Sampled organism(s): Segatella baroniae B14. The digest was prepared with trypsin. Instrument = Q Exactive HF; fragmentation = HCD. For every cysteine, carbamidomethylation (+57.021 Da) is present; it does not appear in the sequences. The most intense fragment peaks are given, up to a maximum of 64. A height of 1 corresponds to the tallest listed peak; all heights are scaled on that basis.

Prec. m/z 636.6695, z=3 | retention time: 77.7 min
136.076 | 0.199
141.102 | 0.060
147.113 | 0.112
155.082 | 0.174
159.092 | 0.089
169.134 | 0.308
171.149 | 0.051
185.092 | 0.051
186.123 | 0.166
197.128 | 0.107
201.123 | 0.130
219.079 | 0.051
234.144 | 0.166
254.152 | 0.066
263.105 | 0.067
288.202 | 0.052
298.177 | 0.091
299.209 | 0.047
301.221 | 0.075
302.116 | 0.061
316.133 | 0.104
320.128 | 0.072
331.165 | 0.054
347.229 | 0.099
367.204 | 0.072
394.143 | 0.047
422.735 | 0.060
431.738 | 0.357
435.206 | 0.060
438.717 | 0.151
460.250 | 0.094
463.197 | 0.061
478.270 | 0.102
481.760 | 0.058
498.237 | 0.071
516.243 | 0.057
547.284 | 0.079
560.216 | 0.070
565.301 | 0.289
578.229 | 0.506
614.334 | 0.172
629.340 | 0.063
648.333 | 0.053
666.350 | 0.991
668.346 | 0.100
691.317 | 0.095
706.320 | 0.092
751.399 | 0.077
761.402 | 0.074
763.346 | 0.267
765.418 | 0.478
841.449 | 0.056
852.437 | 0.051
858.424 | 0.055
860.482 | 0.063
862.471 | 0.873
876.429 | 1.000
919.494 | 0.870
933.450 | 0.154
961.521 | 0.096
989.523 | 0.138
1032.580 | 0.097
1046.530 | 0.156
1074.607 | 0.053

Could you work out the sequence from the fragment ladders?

Converting the precursor at m/z 636.6695 (3+) to neutral mass gives 1906.987 Da.

y series, read from the C-terminus, beginning at water plus a proton (19.018):
y1 147.113: +128.095 = K
y2 234.144: +87.031 = S
y3 347.229: +113.085 = L/I
y4 478.270: +131.041 = M
y5 565.301: +87.031 = S
y6 666.350: +101.049 = T
y7 765.418: +99.068 = V
y8 862.471: +97.053 = P
y9 919.494: +57.023 = G
y10 1032.580: +113.086 = L/I
Step from the last y ion to MH+: 875.41 = a gap, left open

b-ion series, N-terminus onward, starting at 1.007 (a proton):
b 299.209: +298.202 = a gap, left open
b 614.334: +315.125 = a gap consistent with E + W
b 761.402: +147.068 = F
b 876.429: +115.027 = D
b 1046.530: +170.101 = a gap consistent with A + V, or G + L/I

From these steps alone: <298.202><315.125>FDLGPVTSMLSK. Read L as L or I.

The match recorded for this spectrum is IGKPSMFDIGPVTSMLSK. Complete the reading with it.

- IGK: calculated 298.200, observed 298.202
- PSM: calculated 315.125, observed 315.125
Whole peptide: calculated 1906.990 Da, measured 1906.987.

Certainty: very strong
Explained peaks:
  876.429 b8
  666.350 y6
  862.471 y8
  919.494 y9
  578.229 internal-PSMFD
  765.418 y7
  431.738 y8^2
  169.134 internal-PV-CO
  565.301 y5
  155.082 internal-GP
  614.334 b6
  186.123 internal-GK
  234.144 y2
  1046.530 b10
  438.717 b8^2
  201.123 internal-VT
  147.113 y1
  197.128 internal-PV
  316.133 internal-PSM
  478.270 y4
  347.229 y3
  1032.580 y10
  691.317 internal-PSMFDI
  460.250 y9^2
  298.177 internal-PVT
  761.402 b7
  320.128 internal-TSM
  263.105 internal-FD
  254.152 internal-GPV
  302.116 internal-TSM-H2O
  422.735 y8-H2O^2
  141.102 b3-H2O^2
  858.424 b8-H2O
  648.333 y6-H2O
  185.092 internal-PS
  219.079 internal-SM
  394.143 internal-MFD
  299.209 b3